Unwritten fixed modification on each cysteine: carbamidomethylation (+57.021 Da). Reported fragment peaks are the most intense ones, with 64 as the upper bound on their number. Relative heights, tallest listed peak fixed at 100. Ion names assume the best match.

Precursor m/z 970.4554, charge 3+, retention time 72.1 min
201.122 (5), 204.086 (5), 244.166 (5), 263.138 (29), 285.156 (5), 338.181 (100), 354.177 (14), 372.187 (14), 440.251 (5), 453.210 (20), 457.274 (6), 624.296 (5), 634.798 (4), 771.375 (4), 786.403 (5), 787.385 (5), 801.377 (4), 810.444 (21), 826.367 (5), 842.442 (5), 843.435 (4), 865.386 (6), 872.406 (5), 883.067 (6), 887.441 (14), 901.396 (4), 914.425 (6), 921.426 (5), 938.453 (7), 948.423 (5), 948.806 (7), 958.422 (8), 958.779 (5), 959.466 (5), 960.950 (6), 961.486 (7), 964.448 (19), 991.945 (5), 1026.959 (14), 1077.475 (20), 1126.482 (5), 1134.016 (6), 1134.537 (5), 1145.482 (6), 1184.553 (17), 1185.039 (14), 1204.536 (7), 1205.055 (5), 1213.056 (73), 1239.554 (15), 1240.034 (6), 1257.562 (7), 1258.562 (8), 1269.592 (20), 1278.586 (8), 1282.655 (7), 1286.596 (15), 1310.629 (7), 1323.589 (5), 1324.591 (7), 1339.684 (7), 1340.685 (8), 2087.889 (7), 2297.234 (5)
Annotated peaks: 338.18 (y2+ +YR), 453.21 (y3+ +N(+0.98)), 914.43 (y7+), 865.39 (y14++), 1026.96 (y17++ +AHD), 1077.48 (y18++ +T), 1134.02 (y19++ +L), 1184.55 (y20++ +T), 1213.06 (y21++ +G), 1269.59 (y22++ +I), 285.16 (b3+ +LGN), 372.19 (b4+ +S), 1286.60 (b24++), 1204.54 (y21-NH3++), 354.18 (b4-H2O+), 964.45 (parent-H2O+++), 201.12 (internal SI)
Sequence: LGNSIGTLTAHDRDEENTANSFLN(+0.98)YR [0.90]
Modified residues: deamidation on N24; Formula: C122H189N37O46; Calculated monoisotopic mass: 2908.3587 Da; Error: -4.9 ppm; Share of listed intensity explained: 52%; Protein: Cadherin-17 (CDH17, Q12864); Protein's organism: Homo sapiens; Stretches of unproven order: L1-N3, A10-D12, R13-A19, N20-L23, Y25-R26

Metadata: The biological material was derived from Homo sapiens. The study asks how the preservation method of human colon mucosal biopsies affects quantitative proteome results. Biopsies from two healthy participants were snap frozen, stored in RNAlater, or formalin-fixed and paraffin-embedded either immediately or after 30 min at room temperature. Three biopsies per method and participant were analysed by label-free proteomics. Conditions of this sample: material: colon mucosal biopsy (sigmoid colon); clinical group: healthy; treatment: snap frozen; time: 0 min before stabilization; method: label-free nanoLC-MS/MS, Q Exactive Plus, positive HCD. The peptides result from digestion with trypsin. For these spectra the fragmentation method was HCD.